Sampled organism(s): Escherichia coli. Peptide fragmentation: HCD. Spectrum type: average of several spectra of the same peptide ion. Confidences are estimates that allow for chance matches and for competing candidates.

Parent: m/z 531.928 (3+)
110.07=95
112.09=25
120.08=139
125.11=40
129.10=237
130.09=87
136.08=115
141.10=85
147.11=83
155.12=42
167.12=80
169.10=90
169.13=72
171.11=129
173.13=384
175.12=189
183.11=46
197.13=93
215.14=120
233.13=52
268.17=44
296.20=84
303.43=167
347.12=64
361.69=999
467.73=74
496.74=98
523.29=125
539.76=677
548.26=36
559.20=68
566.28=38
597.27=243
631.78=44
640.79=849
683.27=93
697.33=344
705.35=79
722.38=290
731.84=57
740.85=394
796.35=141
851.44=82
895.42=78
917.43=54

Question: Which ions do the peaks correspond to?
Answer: 175.12 is y1 +R; 722.38 is y5; 361.69 is y5^2+; 467.73 is y7^2+ +PD; 539.76 is y9^2+ +GS; 597.27 is y10^2+ +D; 640.79 is y11^2+ +S; 697.33 is y12^2+ +I; 740.85 is y13^2+ +S; 705.35 is y5-NH3; 917.43 is y7-NH3; 631.78 is y11-H2O^2+; 731.84 is y13-H2O^2+; 183.11 is b2-H2O; 296.20 is b3-H2O; 173.13 is a2; 347.12 is internal SDGS; 548.26 is internal PYMR; 112.09 is R-NH3 immonium; 136.08 is Y immonium

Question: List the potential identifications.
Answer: LSISDGSPDPYMRR
Confidence in the match: almost certain, 99%
Close rivals: none

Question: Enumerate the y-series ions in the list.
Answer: y1, y5, y7, y9, y10, y11, y12 and y13.

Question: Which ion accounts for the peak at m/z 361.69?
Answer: Peak m/z 361.69 -> y5^2+: the last 5 residues (PYMRR), charge 2+.